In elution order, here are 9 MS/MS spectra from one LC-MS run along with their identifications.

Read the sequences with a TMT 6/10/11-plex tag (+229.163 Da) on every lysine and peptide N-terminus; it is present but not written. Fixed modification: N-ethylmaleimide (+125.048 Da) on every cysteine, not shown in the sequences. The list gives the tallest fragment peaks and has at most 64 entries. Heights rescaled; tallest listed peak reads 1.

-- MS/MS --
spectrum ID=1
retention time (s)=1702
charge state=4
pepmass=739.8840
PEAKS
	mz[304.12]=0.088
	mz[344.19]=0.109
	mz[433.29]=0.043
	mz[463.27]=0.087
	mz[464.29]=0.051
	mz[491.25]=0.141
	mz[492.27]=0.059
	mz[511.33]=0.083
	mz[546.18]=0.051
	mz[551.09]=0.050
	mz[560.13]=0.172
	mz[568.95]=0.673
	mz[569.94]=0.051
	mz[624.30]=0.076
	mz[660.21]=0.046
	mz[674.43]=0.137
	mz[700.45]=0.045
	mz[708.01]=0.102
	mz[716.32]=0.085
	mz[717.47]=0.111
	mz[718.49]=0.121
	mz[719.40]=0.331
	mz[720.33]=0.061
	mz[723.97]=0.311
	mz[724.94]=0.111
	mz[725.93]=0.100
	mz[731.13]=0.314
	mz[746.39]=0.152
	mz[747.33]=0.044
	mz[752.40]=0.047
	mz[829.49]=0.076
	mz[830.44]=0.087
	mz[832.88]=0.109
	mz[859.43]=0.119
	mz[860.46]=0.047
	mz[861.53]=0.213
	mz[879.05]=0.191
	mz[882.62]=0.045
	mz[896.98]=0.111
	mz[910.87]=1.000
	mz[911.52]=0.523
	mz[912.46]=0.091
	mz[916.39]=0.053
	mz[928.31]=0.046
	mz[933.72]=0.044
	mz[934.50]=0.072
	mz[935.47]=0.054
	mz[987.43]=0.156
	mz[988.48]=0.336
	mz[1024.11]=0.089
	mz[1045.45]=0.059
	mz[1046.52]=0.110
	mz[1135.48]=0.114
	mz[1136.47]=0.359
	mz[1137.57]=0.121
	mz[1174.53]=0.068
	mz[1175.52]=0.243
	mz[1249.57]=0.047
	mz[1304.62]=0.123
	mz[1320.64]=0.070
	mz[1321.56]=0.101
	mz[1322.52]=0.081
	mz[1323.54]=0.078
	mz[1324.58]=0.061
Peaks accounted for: {"y4+": 511.33, "y5+ +L": 624.30, "y6+ +Q": 752.40, "y10+": 1136.47, "y10++": 568.95, "b3+ +MQA": 560.13, "b5+ +GE": 746.39, "b6+ +I": 859.43, "b7+ +G": 916.39, "b8+ +E": 1045.45, "b11++ +M[Oxidation]KD": 832.88, "b12++ +G": 861.53, "b13++ +V": 910.87, "b15++ +PE": 1024.11, "b9-H2O+": 1174.53, "b9-NH3+": 1175.52, "b5+ 13C": 747.33, "b6+ 13C": 860.46, "y10+ 13C": 1137.57}
What it could be:
1. MQAGEIGEM[Oxidation]KDGVPEGTQLQAHR (confidence 99%)
Mass error: +4.1 ppm; Share of listed intensity explained: 42%; Cleavages seen: 12 of 22; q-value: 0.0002; Source protein: Y-box-binding protein 3 (Ybx3, Q9JKB3); Residues: 251-273; Observed mass: 2955.507 Da

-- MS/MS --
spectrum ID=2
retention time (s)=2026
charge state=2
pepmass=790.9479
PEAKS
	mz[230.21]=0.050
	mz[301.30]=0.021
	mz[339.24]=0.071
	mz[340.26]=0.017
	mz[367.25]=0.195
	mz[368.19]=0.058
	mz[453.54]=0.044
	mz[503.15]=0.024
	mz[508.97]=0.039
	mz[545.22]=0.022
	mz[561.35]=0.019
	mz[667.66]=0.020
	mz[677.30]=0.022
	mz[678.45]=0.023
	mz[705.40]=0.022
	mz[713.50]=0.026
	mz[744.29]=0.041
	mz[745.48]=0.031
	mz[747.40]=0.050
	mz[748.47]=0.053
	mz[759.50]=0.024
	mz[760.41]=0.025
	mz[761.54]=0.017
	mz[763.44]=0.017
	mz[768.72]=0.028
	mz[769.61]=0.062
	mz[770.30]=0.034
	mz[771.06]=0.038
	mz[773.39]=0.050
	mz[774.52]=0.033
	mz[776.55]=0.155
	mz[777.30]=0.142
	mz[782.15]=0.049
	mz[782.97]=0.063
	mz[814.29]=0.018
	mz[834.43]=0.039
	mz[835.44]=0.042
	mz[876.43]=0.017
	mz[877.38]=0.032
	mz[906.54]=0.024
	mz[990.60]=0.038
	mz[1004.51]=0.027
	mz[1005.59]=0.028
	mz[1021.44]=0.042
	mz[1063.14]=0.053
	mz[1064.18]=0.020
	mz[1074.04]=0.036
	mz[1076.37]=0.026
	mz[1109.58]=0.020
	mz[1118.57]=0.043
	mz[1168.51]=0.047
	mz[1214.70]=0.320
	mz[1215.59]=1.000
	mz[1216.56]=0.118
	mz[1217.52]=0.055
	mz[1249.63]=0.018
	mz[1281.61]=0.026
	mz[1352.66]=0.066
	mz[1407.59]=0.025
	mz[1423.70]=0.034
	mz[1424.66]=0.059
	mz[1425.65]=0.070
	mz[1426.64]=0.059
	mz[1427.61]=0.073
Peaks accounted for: {"y7+": 747.40, "y11+": 1214.70, "b1+ +H": 367.25, "b4+ +PQL": 705.40, "b5+ +E": 834.43, "b7+ +AV": 1004.51, "a1+": 339.24, "a4+": 677.30, "b1+ 13C": 368.19}
What it could be:
1. HPQLEAVLMGTR (confidence 90%)
Mass error: +6.6 ppm; Share of listed intensity explained: 20%; Cleavages seen: 4 of 11; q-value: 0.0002; Source protein: FAD synthase (Flad1, Q8R123); Residues: 383-394; Observed mass: 1579.881 Da

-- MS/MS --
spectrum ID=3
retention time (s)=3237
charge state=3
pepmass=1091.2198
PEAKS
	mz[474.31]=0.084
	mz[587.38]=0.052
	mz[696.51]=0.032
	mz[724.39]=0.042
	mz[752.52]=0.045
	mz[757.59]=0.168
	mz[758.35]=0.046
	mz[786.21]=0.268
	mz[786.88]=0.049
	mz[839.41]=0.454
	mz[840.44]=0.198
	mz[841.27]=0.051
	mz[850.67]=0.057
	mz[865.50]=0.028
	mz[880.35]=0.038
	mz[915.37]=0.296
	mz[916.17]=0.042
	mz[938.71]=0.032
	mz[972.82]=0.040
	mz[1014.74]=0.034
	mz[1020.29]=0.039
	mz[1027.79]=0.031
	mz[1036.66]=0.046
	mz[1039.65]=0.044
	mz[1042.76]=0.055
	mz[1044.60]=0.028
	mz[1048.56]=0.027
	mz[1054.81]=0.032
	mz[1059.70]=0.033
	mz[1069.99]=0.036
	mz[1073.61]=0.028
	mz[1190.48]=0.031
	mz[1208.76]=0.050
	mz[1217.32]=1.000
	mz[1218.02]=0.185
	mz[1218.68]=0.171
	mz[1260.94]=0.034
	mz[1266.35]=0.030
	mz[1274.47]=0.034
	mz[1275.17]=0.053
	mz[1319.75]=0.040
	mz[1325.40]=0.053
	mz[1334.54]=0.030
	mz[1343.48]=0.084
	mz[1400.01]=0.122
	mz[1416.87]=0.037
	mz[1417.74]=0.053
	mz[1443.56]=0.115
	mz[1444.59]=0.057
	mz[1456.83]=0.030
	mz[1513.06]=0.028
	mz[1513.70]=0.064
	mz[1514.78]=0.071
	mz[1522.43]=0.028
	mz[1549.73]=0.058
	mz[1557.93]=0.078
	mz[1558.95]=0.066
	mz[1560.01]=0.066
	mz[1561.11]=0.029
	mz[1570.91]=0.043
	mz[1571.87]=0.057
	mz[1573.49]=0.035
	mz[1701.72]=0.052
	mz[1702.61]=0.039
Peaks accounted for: {"y5+": 752.52, "y6+ +L": 865.50, "y8+ +PK": 1319.75, "y9+ +P": 1416.87, "y10+ +P": 1513.70, "y10++": 757.59, "y11+ +G": 1570.91, "y11++": 786.21, "y12++ +E": 850.67, "y13++ +E": 915.37, "y15++ +QD": 1036.66, "y18++ +PTY": 1217.32, "y20++ +HD": 1343.48, "y21++ +I": 1400.01, "b2+ +ED": 474.31, "b3+ +I": 587.38, "b4+ +H": 724.39, "b5+ +D": 839.41, "b10+": 1443.56, "b11++ +E": 786.88, "b12+ +E": 1701.72, "b19++": 1325.40, "b5+ 13C": 840.44, "b10+ 13C": 1444.59, "y10+ 13C": 1514.78, "b12+ 13C": 1702.61}
What it could be:
1. EDIHDPTYQDEEGPPPKLEYVWR (confidence 99%)
Mass error: +4.2 ppm; Share of listed intensity explained: 66%; Cleavages seen: 14 of 22; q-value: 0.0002; Source protein: Acyl-CoA desaturase 1 (Scd1, P13516); Residues: 48-70; Observed mass: 3270.638 Da

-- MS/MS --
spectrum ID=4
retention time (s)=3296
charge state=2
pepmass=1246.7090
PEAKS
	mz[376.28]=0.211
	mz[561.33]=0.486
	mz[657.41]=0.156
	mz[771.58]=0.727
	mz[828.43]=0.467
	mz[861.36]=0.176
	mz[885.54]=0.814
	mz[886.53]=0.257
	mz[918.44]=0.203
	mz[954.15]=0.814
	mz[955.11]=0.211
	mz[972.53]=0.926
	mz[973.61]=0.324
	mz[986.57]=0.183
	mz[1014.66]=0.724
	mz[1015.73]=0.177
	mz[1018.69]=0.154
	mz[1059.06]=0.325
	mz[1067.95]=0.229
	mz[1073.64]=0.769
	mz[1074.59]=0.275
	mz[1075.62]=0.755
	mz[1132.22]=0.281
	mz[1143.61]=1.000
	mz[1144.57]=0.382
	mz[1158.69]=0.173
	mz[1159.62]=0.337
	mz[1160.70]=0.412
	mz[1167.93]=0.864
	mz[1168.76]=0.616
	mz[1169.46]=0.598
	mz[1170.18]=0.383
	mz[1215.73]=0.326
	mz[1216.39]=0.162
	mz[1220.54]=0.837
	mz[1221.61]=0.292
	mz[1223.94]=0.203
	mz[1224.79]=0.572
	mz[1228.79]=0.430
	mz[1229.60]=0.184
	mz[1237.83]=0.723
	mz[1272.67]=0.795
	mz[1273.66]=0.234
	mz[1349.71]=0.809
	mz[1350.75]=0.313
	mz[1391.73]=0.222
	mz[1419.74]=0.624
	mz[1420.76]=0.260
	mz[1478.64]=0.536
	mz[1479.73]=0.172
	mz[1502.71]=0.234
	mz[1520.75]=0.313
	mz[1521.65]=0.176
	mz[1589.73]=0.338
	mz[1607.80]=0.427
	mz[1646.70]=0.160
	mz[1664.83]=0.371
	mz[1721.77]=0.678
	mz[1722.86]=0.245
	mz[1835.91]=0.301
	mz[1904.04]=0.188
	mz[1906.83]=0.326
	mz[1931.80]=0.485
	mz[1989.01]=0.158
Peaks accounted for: {"y1+ +K": 376.28, "y3+ +GQ": 561.33, "y5+ +PL": 771.58, "y6+ +G": 828.43, "y7+ +G": 885.54, "y8+ +S": 972.53, "y9+ +T": 1073.64, "y10+ +F": 1220.54, "y11+ +E": 1349.71, "y12+ +E": 1478.64, "y13+ +K": 1835.91, "y13++": 918.44, "y14+ +A": 1906.83, "y14++": 954.15, "y15++ +E": 1018.69, "y16++ +N": 1075.62, "b5+": 1014.66, "b6+ +E": 1143.61, "b7+ +E": 1272.67, "b8+ +F": 1419.74, "b9+ +T": 1520.75, "b10+ +S": 1607.80, "b11+ +G": 1664.83, "b12+ +G": 1721.77, "b12++": 861.36, "b15+ +PLG": 1989.01, "b16++ +Q": 1059.06, "b9-H2O+": 1502.71, "b11-H2O+": 1646.70, "a5+": 986.57, "a8+": 1391.73, "a14+": 1904.04, "b4+ or y4-NH3+": 657.41, "p-H2O++": 1237.83, "y7+ 13C": 886.53, "y8+ 13C": 973.61, "b5+ 13C": 1015.73, "y9+ 13C": 1074.59, "b6+ 13C": 1144.57, "y10+ 13C": 1221.61, "b7+ 13C": 1273.66, "y11+ 13C": 1350.75, "b8+ 13C": 1420.76, "y12+ 13C": 1479.73, "b9+ 13C": 1521.65, "b12+ 13C": 1722.86}
What it could be:
1. LNEAKEEFTSGGPLGQK (confidence 99%)
Mass error: +5.8 ppm; Share of listed intensity explained: 74%; Cleavages seen: 15 of 16; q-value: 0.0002; Source protein: Platelet-activating factor acetylhydrolase IB subunit beta (Pafah1b1, P63005); Residues: 72-88; Observed mass: 2491.403 Da

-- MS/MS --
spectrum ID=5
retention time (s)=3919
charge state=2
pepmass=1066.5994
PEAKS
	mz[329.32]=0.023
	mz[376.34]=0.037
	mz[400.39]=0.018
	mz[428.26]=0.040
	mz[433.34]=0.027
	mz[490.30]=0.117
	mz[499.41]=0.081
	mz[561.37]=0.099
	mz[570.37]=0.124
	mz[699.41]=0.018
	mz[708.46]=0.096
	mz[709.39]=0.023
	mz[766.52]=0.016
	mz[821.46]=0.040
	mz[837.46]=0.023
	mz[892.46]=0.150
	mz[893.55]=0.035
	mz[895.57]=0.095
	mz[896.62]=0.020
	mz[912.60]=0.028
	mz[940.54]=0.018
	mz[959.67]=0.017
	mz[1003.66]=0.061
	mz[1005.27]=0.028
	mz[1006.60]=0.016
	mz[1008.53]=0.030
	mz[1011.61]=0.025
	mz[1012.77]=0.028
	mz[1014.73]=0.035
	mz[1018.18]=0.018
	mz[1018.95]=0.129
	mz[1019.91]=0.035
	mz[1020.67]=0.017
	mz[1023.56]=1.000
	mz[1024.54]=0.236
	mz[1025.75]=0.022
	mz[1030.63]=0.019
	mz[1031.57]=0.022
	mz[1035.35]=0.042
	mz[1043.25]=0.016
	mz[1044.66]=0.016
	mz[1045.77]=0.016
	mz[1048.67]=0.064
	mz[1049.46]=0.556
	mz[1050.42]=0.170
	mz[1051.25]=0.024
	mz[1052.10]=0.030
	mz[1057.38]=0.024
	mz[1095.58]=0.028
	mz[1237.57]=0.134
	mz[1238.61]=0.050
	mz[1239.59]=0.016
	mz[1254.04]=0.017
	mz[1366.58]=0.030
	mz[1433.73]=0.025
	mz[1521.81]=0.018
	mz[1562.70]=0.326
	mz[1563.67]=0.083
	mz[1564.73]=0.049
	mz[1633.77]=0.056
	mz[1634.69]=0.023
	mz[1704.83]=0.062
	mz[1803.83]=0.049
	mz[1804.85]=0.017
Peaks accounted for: {"y6+": 699.41, "y9+ +QLA": 1011.61, "y11+ +PE": 1237.57, "y12+ +E": 1366.58, "y14+ +PV": 1562.70, "y15+ +A": 1633.77, "y16+ +A": 1704.83, "y17+ +V": 1803.83, "b1+ +V": 329.32, "b2+ +V": 428.26, "b3+ +A": 499.41, "b4+ +A": 570.37, "b7+ +PVE": 895.57, "b12+": 1433.73, "b7+ 13C": 896.62, "y11+ 13C": 1238.61, "y14+ 13C": 1563.67, "y15+ 13C": 1634.69, "y17+ 13C": 1804.85}
What it could be:
1. VVAAPVEPEQLAGPELQR (confidence 90%)
Mass error: +0.1 ppm; Share of listed intensity explained: 27%; Cleavages seen: 8 of 17; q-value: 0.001; Source protein: Peptide deformylase, mitochondrial (Pdf, S4R2K0); Residues: 65-82; Observed mass: 2131.184 Da

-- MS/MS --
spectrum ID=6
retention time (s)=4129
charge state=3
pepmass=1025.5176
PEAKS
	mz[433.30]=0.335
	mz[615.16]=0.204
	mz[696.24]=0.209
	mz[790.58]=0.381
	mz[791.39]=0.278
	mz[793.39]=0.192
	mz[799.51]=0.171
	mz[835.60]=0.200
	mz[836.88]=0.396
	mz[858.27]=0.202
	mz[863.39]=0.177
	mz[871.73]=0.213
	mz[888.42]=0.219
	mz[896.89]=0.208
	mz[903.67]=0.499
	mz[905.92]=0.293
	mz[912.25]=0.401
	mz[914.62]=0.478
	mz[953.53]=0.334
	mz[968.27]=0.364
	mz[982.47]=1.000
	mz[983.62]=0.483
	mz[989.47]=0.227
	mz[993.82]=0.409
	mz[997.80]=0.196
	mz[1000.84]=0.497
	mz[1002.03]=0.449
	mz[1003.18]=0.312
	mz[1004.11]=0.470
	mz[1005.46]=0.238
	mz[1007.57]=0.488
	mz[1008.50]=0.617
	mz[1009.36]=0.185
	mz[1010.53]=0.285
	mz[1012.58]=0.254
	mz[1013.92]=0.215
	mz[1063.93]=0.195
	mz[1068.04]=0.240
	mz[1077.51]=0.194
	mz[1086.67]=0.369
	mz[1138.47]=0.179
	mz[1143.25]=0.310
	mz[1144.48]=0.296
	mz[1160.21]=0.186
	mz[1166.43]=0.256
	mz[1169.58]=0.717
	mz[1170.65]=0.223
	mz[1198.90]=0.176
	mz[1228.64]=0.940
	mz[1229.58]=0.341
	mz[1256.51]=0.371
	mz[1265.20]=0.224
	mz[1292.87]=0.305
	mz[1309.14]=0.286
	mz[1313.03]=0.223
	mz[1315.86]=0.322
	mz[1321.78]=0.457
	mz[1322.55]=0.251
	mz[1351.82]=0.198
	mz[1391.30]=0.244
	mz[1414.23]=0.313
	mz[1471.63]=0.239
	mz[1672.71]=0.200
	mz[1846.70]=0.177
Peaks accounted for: {"y2+ +GK": 433.30, "y5+ +EDI": 790.58, "y6+ +I": 903.67, "y9+ +PEV": 1228.64, "y9++": 615.16, "y10+ +S": 1315.86, "y16++": 953.53, "b9+": 1169.58, "b10+ +S": 1256.51, "b12+ +SQ": 1471.63, "b14+ +NS": 1672.71, "b14++": 836.88, "b16+ +SS": 1846.70, "b19++ +PEV": 1086.67, "b20++ +I": 1143.25, "b22++ +ED": 1265.20, "b23++ +I": 1321.78, "b19-H2O++": 1077.51, "b13++ or y13-H2O++": 793.39, "b9+ 13C": 1170.65, "y9+ 13C": 1229.58}
What it could be:
1. SMTAGESLYSSQNSSSPEVIEDIGK (confidence 90%)
Mass error: +4.6 ppm; Share of listed intensity explained: 36%; Cleavages seen: 10 of 24; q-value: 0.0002; Source protein: Immunity-related GTPase family M protein 3 (Igtp, Q9DCE9); Residues: 35-59; Observed mass: 3073.531 Da

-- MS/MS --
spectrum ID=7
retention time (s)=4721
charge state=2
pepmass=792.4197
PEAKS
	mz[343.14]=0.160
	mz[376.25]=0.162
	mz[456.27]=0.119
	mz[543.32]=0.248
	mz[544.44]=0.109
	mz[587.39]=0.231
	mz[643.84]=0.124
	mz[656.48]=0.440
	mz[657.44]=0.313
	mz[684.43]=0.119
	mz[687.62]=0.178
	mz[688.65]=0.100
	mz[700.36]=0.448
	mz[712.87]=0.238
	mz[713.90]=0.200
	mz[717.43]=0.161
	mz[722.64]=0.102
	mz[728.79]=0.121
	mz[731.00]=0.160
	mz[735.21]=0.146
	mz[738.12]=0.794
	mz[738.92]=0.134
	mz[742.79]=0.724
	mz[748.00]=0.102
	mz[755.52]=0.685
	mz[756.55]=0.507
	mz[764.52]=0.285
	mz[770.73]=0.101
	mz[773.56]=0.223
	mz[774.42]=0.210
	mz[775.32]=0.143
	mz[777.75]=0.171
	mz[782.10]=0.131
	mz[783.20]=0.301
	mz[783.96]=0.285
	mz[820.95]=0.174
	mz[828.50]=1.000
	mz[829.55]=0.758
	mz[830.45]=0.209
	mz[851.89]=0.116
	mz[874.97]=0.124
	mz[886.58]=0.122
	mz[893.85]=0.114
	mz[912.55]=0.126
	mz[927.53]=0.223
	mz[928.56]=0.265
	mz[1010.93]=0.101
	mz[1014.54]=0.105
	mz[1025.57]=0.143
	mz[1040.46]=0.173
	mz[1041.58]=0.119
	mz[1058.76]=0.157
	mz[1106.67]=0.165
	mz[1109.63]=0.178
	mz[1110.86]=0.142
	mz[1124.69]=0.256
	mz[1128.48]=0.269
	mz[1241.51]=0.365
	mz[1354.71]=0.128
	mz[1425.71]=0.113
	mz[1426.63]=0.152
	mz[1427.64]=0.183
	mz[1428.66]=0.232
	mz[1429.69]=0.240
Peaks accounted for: {"y7+": 1014.54, "y8+ +N": 1128.48, "y9+ +I": 1241.51, "b1+ +L": 343.14, "b2+ +I": 456.27, "b4+ +NN": 684.43, "b5+ +C": 912.55, "b6+ +L": 1025.57, "b7+ +V": 1124.69, "b7-H2O+": 1106.67, "a4+": 656.48, "p-H2O++": 783.20}
What it could be:
1. LINNCLVCGR (confidence 90%)
Mass error: +5.4 ppm; Share of listed intensity explained: 17%; Cleavages seen: 7 of 9; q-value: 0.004; Source protein: Activating signal cointegrator 1 (Trip4, Q9QXN3); Residues: 180-189; Observed mass: 1582.825 Da

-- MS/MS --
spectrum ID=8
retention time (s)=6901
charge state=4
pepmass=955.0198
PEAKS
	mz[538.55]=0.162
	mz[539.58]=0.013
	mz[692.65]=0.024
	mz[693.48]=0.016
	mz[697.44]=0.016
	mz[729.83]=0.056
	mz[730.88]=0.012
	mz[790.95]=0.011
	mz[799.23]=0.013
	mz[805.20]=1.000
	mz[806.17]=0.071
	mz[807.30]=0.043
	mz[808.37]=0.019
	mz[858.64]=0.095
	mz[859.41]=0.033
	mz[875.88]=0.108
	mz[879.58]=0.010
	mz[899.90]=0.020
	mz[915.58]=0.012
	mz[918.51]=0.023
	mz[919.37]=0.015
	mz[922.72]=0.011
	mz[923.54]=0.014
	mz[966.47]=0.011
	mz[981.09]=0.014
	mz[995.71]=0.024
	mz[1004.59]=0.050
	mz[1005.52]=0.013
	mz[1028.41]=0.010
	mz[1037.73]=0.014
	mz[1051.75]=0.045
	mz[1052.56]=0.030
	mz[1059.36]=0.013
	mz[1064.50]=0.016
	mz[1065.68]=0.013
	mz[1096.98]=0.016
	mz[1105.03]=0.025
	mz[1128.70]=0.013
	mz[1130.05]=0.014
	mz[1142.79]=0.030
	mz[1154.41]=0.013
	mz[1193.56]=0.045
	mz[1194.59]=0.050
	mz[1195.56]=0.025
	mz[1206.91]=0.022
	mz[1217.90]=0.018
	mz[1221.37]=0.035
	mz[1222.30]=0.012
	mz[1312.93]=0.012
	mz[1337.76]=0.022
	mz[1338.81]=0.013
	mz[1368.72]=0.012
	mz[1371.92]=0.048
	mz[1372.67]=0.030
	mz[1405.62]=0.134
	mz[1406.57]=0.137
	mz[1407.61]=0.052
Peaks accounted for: {"y7++": 538.55, "y13++": 858.64, "y17++": 1206.91, "y17+++": 805.20, "y19+++ +PD": 875.88, "b8+": 1193.56, "b10+ +PD": 1405.62, "b14++": 1051.75, "b20++": 1371.92, "b10+ 13C": 1406.57}
What it could be:
1. YLWDASVEPDPEKIPSFPPDLGFPERK (confidence 90%)
Mass error: +3.1 ppm; Share of listed intensity explained: 63%; Cleavages seen: 4 of 26; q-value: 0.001; Source protein: NADH dehydrogenase [ubiquinone] 1 beta subcomplex subunit 7 (Ndufb7, Q9CR61); Residues: 9-35; Observed mass: 3816.050 Da

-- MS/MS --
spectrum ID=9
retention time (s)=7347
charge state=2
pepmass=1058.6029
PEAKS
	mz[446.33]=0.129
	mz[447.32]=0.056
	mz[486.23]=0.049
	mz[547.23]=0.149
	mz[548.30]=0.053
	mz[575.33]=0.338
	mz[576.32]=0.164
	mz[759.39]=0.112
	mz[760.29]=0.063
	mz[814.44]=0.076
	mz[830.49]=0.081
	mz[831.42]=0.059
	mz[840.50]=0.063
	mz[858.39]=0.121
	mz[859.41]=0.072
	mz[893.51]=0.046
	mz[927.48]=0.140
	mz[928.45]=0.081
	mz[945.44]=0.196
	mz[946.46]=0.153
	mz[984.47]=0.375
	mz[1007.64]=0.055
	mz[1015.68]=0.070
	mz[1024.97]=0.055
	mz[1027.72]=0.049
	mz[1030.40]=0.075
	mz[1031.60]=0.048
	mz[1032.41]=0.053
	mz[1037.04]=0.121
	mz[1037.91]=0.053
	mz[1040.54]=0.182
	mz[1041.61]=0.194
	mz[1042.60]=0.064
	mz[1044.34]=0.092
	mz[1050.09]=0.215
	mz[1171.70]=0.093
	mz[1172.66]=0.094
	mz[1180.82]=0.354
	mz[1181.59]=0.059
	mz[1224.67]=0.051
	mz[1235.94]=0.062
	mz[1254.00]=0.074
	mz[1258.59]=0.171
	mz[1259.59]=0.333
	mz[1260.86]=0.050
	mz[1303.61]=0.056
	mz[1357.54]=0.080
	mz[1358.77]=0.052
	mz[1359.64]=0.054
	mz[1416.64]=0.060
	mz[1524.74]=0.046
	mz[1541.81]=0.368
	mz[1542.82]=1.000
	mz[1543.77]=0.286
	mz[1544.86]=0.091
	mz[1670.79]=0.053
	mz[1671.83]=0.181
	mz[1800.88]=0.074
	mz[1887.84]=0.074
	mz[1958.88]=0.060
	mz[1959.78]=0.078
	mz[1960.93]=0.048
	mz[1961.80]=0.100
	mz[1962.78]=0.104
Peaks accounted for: {"y7+": 814.44, "y10+ +LPF": 1171.70, "y11+ +S": 1258.59, "y14+ +PSV": 1541.81, "y15+ +E": 1670.79, "b2+ +SE": 446.33, "b3+ +E": 575.33, "b5+ +PS": 759.39, "b6+ +V": 858.39, "b7+ +S": 945.44, "y9-NH3+": 1041.61, "b6-H2O+": 840.50, "b7-H2O+": 927.48, "b8-H2O+": 1040.54, "a3+": 547.23, "a6+": 830.49, "a15+": 1800.88, "b3+ 13C": 576.32, "b5+ 13C": 760.29, "b6+ 13C": 859.41, "b7-H2O+ 13C": 928.45, "y9-NH3+ 13C": 1042.60}
What it could be:
1. SEEPSVSLPFLQTALLR (confidence 90%)
Mass error: +6.3 ppm; Share of listed intensity explained: 37%; Cleavages seen: 6 of 16; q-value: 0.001; Source protein: Centrosomal protein of 170 kDa (Cep170, Q6A065); Residues: 443-459; Observed mass: 2115.191 Da

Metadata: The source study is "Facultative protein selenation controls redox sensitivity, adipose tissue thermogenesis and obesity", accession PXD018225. The sample is from Mus musculus. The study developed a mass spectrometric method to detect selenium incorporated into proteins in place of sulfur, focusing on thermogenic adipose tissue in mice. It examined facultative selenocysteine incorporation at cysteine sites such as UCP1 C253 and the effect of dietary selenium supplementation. The digest was prepared with trypsin. MS2 spectra: CID, acquired on LTQ Orbitrap Velos. Fragments were measured at unit resolution, so match them within 0.5 m/z.